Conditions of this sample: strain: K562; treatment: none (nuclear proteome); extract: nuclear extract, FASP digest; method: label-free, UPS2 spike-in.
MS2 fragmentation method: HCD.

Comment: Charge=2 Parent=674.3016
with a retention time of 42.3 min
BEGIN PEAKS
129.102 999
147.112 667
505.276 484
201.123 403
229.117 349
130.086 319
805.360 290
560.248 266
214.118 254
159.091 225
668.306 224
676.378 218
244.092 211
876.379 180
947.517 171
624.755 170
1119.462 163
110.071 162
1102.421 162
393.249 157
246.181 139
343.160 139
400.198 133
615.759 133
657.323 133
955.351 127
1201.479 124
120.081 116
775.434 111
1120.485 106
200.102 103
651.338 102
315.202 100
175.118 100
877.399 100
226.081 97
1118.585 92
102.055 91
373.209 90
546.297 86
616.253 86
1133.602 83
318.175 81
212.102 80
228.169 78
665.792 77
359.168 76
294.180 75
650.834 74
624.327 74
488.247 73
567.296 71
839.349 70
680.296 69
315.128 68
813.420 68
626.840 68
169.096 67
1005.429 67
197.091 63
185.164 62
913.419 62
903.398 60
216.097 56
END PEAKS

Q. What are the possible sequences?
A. VENQ(deam)AHC(cam)DFVK
Match confidence: 98%

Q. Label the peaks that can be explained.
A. [(129.10, "y1-H2O"), (147.11, "y1"), (201.12, "a2"), (229.12, "b2"), (130.09, "y1-NH3"), (805.36, "y6"), (560.25, "y9++"), (668.31, "y5"), (244.09, "internal-EN"), (110.07, "immonium H"), (1102.42, "b9"), (393.25, "y3"), (246.18, "y2"), (343.16, "b3"), (615.76, "y10-H2O++"), (955.35, "b8"), (1201.48, "b10"), (120.08, "immonium F"), (226.08, "internal-EN-H2O"), (102.06, "immonium E"), (616.25, "y10-NH3++"), (228.17, "y2-H2O"), (665.79, "precursor-NH3++"), (680.30, "b6"), (315.13, "internal-NQ(deam)A"), (1005.43, "y8"), (216.10, "internal-EN-CO")]

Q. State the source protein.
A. Septin-5 (SEPTIN5, Q99719), residues 272 to 282.

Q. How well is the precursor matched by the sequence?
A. Calculated m/z 674.3035 implies an error of -2.9 ppm.

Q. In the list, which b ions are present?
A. b2, b3, b6, b8, b9 and b10.